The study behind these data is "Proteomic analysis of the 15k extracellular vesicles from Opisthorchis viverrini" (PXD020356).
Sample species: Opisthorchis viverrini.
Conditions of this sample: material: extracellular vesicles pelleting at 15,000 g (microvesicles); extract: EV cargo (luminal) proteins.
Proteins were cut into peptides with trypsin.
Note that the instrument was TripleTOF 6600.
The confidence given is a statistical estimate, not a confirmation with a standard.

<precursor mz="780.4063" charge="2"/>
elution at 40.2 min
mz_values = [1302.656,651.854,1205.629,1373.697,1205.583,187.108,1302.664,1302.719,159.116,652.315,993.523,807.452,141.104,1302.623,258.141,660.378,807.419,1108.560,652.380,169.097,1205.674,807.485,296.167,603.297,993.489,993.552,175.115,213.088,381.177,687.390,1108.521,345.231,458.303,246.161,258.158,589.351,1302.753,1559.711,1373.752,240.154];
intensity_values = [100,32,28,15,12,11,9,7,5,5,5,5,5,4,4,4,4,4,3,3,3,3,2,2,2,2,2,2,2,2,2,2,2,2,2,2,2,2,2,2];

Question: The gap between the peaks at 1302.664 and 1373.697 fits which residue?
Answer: A gap of 71.033 fits alanine (A), residue mass 71.037.

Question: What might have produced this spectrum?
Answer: SVAPPDWFAMLVAR
Match confidence: 0.99
Lower-ranked matches: none

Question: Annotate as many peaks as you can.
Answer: 175.12 = y1; 246.16 = y2; 458.30 = y4; 589.35 = y5; 660.38 = y6; 807.45 = y7; 993.52 = y8; 1108.56 = y9; 1205.63 = y10; 1302.66 = y11; 1373.70 = y12; 187.11 = b2; 258.14 = b3; 169.10 = b2-18; 381.18 = internal APPD

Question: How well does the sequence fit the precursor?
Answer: The theoretical m/z is 780.4056, which gives an error of +0.9 ppm.